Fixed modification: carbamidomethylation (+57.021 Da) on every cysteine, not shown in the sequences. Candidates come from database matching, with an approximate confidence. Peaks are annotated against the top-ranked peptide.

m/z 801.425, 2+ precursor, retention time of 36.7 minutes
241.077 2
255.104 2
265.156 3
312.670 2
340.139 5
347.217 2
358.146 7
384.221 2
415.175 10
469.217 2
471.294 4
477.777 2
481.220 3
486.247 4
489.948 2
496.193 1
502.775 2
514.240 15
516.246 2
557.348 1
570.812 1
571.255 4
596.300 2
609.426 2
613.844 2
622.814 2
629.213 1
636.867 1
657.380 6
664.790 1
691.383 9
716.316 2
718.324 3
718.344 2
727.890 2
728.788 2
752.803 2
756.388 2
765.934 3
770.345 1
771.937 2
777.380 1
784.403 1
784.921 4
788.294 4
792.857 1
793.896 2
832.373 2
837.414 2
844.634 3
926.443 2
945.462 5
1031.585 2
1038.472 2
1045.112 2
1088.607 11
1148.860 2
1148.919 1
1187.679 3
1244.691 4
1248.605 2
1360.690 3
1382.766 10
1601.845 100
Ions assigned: 471.294 [y5], 657.380 [y7], 1031.585 [y11], 1088.607 [y12], 1187.679 [y13], 1244.691 [y14], 691.383 [y15++], 358.146 [b3], 415.175 [b4], 514.240 [b5], 571.255 [b6], 718.324 [b7], 832.373 [b9], 945.462 [b10], 613.844 [y14-H2O++], 340.139 [b3-H2O], 486.247 [a5], 1601.845 [precursor]
Candidate: GYHGVGFGGISVGGIPK
ID confidence: 99%
Mods: none; Chemical formula: C74H112N20O20; Monoisotopic mass: 1600.8362 Da; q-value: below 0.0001; Source protein: Omega-aminotransferase (aptA, Q9A3Q9); Position in protein: 144-160; Species: Caulobacter vibrioides; Neutral mass: 1600.835 Da; Residues the ladder does not order: G1-Y2, S11-V12, G13-K17

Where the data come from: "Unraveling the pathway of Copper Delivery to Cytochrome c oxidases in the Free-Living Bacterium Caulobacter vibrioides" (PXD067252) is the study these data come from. Sample from Caulobacter vibrioides NA1000. Sample conditions: strain: NA1000; material: whole cells. The proteins were cleaved with trypsin. Measured on timsTOF Pro.